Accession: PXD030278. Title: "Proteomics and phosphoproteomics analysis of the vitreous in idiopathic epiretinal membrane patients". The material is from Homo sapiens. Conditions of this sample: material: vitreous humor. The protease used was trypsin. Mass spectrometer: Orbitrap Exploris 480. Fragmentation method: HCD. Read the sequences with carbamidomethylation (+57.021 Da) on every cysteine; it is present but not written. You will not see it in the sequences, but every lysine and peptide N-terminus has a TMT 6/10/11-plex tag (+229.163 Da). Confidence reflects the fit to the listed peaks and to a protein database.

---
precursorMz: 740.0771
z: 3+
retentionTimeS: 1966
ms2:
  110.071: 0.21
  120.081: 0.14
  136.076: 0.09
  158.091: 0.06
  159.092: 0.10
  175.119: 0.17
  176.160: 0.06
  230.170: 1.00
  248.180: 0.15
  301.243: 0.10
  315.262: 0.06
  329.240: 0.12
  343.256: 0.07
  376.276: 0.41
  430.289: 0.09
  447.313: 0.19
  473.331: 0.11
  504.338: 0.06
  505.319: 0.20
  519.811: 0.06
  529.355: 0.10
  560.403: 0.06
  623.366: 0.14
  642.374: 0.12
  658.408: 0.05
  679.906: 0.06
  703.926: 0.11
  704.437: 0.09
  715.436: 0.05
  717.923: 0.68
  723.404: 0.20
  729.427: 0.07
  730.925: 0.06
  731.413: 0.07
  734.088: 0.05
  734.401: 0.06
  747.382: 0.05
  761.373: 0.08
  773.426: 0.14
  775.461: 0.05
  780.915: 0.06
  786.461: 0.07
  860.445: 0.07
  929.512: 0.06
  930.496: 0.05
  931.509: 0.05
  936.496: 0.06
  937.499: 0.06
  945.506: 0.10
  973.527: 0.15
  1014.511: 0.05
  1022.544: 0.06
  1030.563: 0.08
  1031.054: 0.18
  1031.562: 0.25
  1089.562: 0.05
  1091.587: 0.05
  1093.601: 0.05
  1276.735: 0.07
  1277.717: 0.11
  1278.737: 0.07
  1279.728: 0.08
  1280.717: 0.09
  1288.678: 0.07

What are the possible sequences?
VTVEDKDLVNTANWR - 99%

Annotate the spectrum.
158.091 -> y(1)-NH3; 159.092 -> imm W; 175.119 -> y(1); 230.170 -> cleaved tag; 301.243 -> a(1); 329.240 -> b(1); 430.289 -> b(2); 529.355 -> b(3); 623.366 -> b(7) 2+; 658.408 -> b(4); 679.906 -> b(8) 2+; 723.404 -> y(10) 2+; 729.427 -> b(9) 2+; 734.088 -> prec-H2O 3+; 734.401 -> prec-NH3 3+; 761.373 -> y(6); 773.426 -> b(5); 780.915 -> y(11) 2+; 786.461 -> b(10) 2+; 860.445 -> y(7); 929.512 -> b(13) 2+; 936.496 -> y(14)-H2O 2+; 945.506 -> y(14) 2+; 973.527 -> y(8); 1022.544 -> b(14) 2+

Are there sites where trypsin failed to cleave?
Cleavage was missed after K6, for a total of 1.

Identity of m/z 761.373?
The ion at m/z 761.373 is y(6), corresponding to the last 6 residues (NTANWR), charge 1+.

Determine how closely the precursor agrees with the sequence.
With a calculated m/z of 740.0793, the error comes to -2.9 ppm.